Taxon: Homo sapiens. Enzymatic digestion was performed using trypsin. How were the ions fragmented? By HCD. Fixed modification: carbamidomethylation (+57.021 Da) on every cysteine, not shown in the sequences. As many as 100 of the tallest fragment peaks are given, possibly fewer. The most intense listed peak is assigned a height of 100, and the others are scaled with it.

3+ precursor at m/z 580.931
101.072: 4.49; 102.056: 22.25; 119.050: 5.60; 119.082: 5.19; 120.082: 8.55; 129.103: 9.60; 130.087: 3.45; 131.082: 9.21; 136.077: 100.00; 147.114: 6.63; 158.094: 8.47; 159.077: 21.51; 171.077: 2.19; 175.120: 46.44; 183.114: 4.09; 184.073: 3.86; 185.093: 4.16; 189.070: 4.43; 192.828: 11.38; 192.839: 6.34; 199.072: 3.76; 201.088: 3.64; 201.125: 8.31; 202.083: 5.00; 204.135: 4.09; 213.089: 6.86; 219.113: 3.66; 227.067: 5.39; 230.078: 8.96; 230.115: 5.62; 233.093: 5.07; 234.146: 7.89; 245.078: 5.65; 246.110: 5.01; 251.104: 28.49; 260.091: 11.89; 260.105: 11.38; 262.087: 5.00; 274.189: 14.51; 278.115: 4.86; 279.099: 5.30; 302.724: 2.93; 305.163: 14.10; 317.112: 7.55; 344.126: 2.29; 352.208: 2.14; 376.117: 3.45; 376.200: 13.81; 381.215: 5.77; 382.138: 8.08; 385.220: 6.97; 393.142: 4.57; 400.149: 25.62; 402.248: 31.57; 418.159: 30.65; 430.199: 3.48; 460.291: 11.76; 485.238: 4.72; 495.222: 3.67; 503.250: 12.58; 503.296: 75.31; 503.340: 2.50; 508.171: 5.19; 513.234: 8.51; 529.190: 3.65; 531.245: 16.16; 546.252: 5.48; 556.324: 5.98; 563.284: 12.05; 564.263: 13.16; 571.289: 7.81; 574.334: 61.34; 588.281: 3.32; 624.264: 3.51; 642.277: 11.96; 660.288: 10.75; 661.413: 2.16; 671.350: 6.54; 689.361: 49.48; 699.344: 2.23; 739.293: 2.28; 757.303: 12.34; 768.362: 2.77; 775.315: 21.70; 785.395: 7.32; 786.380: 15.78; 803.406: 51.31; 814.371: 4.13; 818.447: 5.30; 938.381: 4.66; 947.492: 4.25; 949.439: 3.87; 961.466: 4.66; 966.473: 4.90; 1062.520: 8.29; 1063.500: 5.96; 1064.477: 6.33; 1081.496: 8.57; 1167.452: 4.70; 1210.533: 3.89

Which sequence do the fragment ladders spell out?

The precursor's neutral mass is 1739.771 Da, given m/z 580.931 and charge 3+.

Beginning at water plus a proton (19.018), read the y ions from the C-terminus:
y1 175.120: +156.102 = R
y2 274.189: +99.069 = V
y3 402.248: +128.059 = Q
y4 503.296: +101.048 = T
y5 574.334: +71.038 = A
y6 689.361: +115.027 = D
y7 803.406: +114.045 = N
y8 966.473: +163.067 = Y
y9 1081.496: +115.023 = possibly D
y10 1210.533: +129.037 = E
Final y -> MH+: 530.25 = a gap, not read here

b ions read from the N-terminal end; the starting point is a proton (1.007):
b2 159.077: +158.070 = a mass that would fit A + S, or G + T
b3 246.110: +87.033 = S
b5 418.159: +172.049 = a mass that would fit D + G
b6 531.245: +113.086 = L/I
b7 660.288: +129.043 = E
b8 775.315: +115.027 = possibly D
b9 938.381: +163.066 = Y
b11 1167.452: +229.071 = a mass that would fit D + N

These singly charged ions give only part of the sequence: [158.070 Da]S[172.049 Da]LE[115.027 Da]YNDATQVR. Leu and Ile weigh the same, so both are written L.

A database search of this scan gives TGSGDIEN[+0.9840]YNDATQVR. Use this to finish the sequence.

- TG: calculated 158.069, observed 158.070
- GD: calculated 172.048, observed 172.049
- N[+0.9840]: calculated 115.027, observed 115.027
Its calculated mass is 1739.760 Da, and the precursor gives 1739.771.

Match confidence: 99%
Labelled peaks: 136.08 = immonium Y; 503.30 = y4; 574.33 = y5; 803.41 = y7; 689.36 = y6; 175.12 = y1; 402.25 = y3; 418.16 = b5; 251.10 = int. N[+0.9840]Y-CO; 400.15 = b5-H2O; 102.06 = immonium E; 775.32 = b8; 159.08 = b2; 531.25 = b6; 786.38 = y7-NH3; 274.19 = y2; 503.25 = a6; 757.30 = b8-H2O; 642.28 = b7-H2O; 260.09 = int. SGD; 660.29 = b7; 131.08 = a2; 230.08 = int. ND; 1081.50 = y9; 513.23 = b6-H2O; 158.09 = y1-NH3; 317.11 = int. GSGD; 785.40 = y7-H2O; 385.22 = y3-NH3; 671.35 = y6-H2O; 1064.48 = y9-NH3; 556.32 = y5-H2O; 245.08 = int. EN[+0.9840]; 230.12 = int. TQ; 227.07 = int. EN[+0.9840]-H2O; 279.10 = int. N[+0.9840]Y; 508.17 = int. N[+0.9840]YND; 246.11 = b3; 202.08 = int. GSG; 966.47 = y8; 278.12 = int. YN; 1167.45 = b11; 938.38 = b9; 393.14 = int. N[+0.9840]YN; 101.07 = immonium Q; 1210.53 = y10; 949.44 = y8-NH3; 184.07 = int. GSG-H2O